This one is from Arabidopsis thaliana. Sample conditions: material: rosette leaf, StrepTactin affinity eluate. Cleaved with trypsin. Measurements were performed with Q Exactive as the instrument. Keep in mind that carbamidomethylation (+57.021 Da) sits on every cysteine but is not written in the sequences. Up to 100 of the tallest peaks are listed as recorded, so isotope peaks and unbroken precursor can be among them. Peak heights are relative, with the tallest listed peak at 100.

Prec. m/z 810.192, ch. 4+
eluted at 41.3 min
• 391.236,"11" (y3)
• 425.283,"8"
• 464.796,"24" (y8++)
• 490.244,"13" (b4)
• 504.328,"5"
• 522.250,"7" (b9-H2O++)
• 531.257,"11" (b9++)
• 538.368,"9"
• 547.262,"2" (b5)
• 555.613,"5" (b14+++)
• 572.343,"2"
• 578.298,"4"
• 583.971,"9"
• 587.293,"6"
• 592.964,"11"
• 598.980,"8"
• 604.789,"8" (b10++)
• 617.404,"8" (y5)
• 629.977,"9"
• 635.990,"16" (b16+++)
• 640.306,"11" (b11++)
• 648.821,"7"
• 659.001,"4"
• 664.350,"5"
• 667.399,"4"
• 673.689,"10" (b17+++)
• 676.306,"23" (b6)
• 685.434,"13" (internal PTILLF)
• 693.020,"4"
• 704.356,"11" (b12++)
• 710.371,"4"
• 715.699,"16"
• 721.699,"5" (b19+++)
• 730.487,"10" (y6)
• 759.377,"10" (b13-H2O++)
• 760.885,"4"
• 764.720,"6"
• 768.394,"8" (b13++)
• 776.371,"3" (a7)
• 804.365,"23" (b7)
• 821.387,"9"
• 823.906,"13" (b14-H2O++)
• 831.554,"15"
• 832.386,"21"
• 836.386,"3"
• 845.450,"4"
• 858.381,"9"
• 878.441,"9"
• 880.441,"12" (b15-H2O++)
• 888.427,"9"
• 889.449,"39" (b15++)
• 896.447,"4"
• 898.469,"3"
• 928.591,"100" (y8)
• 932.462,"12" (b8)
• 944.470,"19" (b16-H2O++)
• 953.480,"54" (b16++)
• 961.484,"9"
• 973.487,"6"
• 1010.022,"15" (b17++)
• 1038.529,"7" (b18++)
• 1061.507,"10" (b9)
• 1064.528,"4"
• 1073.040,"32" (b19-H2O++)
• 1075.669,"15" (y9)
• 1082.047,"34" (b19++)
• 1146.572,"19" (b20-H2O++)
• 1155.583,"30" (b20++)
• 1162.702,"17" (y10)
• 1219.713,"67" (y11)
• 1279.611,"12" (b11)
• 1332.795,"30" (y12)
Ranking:
#1 FRADGEQKEFAKQELQLGSFPTILLFPK - 0.99
Modifications: none | Elemental formula: C151H233N37O42 | Explained intensity: 77% | Observed mass: 3236.739 Da